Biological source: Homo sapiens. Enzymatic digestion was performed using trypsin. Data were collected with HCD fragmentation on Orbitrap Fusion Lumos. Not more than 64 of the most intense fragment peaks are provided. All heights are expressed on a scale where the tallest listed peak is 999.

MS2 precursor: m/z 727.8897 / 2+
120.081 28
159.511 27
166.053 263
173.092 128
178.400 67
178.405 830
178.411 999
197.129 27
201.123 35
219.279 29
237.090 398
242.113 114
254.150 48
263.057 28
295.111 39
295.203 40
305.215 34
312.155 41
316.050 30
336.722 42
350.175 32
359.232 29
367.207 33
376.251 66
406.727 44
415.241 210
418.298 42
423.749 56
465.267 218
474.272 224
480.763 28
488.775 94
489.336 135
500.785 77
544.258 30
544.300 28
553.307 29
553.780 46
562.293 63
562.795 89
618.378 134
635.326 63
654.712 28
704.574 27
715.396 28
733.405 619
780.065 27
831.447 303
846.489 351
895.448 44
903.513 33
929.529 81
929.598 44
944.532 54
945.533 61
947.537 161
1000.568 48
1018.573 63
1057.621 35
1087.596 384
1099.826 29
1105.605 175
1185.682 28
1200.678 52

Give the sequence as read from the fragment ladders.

The precursor is at m/z 727.8897, its charge is 2+, and its neutral mass is 1453.765 Da.

Series: y; read from: C-terminus; start: water plus a proton (19.018):
y1 166.053: +147.035 = M(+15.99)
y2 237.090: +71.037 = A
y3 350.175: +113.085 = L/I
Between the last y ion and the whole peptide (MH+): 1104.60 = a gap that this step does not resolve

b series read N-terminus first; origin at a proton (1.007):
b1 376.251: +375.244 = A with the terminal +304.21
b2 489.336: +113.085 = L/I
b3 618.378: +129.042 = E
b4 733.405: +115.027 = D
b5 846.489: +113.084 = L/I
b6 947.537: +101.048 = T
b7 1018.573: +71.036 = A
b8 1105.605: +87.032 = S
Subtracting water and the last b ion from MH+: 331.16 = a gap that this step does not resolve

The spectrum is assigned to [TMTpro]-ALEDITASIAM[Oxidation], calculated mass 1453.766 Da. The masses do not tell L from I, so that choice is not read from the ladders.

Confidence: near certain, 99%
Interpreted peaks: y1 (166.053) | y2-CH4SO (173.092) | y2 (237.090) | intact tag (305.215) | y3 (350.175) | b1 (376.251) | b2 (489.336) | b3 (618.378) | b4-H2O (715.396) | b4 (733.405) | b5 (846.489) | b6-H2O (929.529) | b6 (947.537) | b7-H2O (1000.568) | b7 (1018.573) | b8-H2O (1087.596) | b8 (1105.605) | b9-H2O (1200.678)